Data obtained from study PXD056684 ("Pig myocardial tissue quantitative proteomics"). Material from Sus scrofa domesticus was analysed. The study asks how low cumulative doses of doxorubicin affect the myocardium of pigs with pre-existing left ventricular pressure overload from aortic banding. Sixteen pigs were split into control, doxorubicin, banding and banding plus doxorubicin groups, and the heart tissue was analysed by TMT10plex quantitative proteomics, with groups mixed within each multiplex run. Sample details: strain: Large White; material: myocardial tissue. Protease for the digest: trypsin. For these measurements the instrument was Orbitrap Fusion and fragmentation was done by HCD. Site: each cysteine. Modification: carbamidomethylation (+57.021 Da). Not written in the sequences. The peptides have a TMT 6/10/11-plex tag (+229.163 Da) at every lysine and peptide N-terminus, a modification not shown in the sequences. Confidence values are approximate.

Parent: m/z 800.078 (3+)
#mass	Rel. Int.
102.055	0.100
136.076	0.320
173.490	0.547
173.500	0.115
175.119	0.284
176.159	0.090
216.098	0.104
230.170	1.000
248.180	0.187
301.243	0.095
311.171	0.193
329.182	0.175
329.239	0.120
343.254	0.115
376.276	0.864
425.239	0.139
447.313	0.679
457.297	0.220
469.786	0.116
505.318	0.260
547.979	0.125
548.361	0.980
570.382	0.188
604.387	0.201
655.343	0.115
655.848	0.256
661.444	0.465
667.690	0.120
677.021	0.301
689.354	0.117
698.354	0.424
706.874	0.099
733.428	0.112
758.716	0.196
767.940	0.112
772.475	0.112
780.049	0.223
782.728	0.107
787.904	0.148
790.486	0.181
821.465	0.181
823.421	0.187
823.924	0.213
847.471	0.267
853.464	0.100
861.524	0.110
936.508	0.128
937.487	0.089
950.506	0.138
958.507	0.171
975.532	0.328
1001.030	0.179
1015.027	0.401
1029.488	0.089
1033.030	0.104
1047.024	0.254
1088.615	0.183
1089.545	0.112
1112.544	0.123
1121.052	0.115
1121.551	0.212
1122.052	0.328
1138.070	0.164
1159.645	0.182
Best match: LNIPRDEQDTYAINSYTR
Estimated confidence: probable, 90%
Not ruled out: -
PTMs: only the fixed ones
Formula: C101[13C]4H165N28[15N]O35
Monoisotopic mass: 2397.2127 Da
Bonds covered: 8 of 17
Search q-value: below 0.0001
From protein: Acetyl-CoA acetyltransferase, mitochondrial (ACAT1, A0A4X1UYA3)
Position in protein: 251-268
Species: Sus scrofa
Measured neutral mass: 2397.212 Da
Order not fixed by the main ion series: P4-D6, E7-D9, T10-Y11, I13-T17
Assigned peaks:
| m/z | ion |
|---|---|
| 102.06 | Imm-E |
| 136.08 | Imm-Y |
| 175.12 | y1+ |
| 230.17 | cleaved tag |
| 343.25 | b1+ |
| 457.30 | b2+ |
| 469.79 | b6++ |
| 570.38 | b3+ |
| 655.85 | b9++ |
| 787.90 | b11++ |
| 823.42 | b12++ |
| 823.92 | b12++ isotope |